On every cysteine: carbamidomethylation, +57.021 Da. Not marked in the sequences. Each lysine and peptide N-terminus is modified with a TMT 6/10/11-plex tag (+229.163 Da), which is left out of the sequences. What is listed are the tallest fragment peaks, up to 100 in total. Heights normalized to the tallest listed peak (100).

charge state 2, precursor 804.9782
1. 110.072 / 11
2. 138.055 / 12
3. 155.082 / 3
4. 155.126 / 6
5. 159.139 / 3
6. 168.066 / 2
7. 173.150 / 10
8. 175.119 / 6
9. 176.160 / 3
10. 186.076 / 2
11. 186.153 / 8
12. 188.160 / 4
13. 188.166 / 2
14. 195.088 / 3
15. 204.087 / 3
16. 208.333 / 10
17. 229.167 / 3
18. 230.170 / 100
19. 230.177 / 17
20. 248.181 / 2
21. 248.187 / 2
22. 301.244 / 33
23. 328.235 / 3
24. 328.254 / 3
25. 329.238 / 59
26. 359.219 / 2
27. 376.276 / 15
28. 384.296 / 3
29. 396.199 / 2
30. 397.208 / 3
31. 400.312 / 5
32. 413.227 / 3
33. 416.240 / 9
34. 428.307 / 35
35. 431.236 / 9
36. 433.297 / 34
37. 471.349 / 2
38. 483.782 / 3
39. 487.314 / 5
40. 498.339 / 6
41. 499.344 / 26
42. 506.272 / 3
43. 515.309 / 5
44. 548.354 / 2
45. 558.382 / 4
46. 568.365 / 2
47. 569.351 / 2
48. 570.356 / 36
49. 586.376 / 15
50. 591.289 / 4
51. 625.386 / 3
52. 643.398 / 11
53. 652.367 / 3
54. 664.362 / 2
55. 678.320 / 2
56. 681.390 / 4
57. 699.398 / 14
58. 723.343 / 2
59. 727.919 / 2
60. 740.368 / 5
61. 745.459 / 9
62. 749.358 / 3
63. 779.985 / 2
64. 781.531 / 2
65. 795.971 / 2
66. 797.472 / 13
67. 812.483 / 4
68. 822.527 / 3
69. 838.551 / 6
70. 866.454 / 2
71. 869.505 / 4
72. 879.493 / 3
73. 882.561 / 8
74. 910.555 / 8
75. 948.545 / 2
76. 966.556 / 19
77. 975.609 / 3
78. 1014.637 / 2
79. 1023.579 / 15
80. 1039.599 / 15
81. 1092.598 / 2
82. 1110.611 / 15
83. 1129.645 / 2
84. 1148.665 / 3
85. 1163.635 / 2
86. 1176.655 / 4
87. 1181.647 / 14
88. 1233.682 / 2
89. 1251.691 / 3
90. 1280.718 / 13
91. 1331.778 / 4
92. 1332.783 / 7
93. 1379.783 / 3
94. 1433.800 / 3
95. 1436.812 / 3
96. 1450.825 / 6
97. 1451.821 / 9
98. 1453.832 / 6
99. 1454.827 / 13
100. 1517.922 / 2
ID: VVASGPGLEHGK - 99%
Modifications: only the fixed ones
Formula: C66[13C]8H123N17[15N]2O20
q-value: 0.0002
Source protein: Filamin-B (FLNB, O75369)
Residues: 1136-1147
Fragment annotation:
| m/z | ion |
|---|---|
| 230.170 | intact tag |
| 329.238 | b1+ |
| 570.356 | y3+ |
| 428.307 | b2+ |
| 433.297 | y2+ |
| 301.244 | a1+ |
| 499.344 | b3+ |
| 966.556 | y7+ |
| 1110.611 | y9+ |
| 376.276 | y1+ |
| 1023.579 | y8+ |
| 586.376 | b4+ |
| 1039.599 | b9+ |
| 699.398 | y4+ |
| 1181.647 | y10+ |
| 797.472 | b7+ |
| 1280.718 | y11+ |
| 110.072 | imm. H |
| 643.398 | b5+ |
| 910.555 | b8+ |
| 882.561 | a8+ |
| 400.312 | a2+ |
| 681.390 | y4-H2O+ |
| 869.505 | y6+ |
| 591.289 | int. PGLEHG |
| 812.483 | y5+ |
| 558.382 | a4+ |
| 1176.655 | b10+ |
| 625.386 | b5-H2O+ |
| 483.782 | y7++ |
| 195.088 | int. HG |
| 1148.665 | a10+ |
| 397.208 | int. PGLE |
| 155.082 | int. GP |
| 568.365 | b4-H2O+ |
| 1233.682 | b11+ |
| 1092.598 | y9-H2O+ |
| 795.971 | p-H2O++ |
| 471.349 | a3+ |
| 1163.635 | y10-H2O+ |
| 948.545 | y7-H2O+ |

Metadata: Biological source: Homo sapiens. The sample: run type: fraction series; material: cells; fraction: 5. The proteins underwent trypsin digestion. Instrument and fragmentation method: Q Exactive HF, HCD.